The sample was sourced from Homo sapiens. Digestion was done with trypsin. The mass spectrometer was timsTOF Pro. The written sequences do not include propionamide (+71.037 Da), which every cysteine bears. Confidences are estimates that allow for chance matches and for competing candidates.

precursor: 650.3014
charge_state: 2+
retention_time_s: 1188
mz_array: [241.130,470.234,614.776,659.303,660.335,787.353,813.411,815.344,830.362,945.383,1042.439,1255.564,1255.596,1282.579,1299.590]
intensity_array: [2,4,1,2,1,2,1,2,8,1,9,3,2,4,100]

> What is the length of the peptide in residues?
10 residues in total.

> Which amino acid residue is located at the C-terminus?
R (arginine).

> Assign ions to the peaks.
1299.590 is prec, 1042.439 is y8, 830.362 is y6, 470.234 is b4, 787.353 is a7, 659.303 is y4, 241.130 is b2-NH3, 815.344 is b7, 945.383 is y7

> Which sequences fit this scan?
TRPDGNCFYR
How sure: very high
Not ruled out: none

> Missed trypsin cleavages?
None.

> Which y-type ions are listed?
y4, y6, y7 and y8.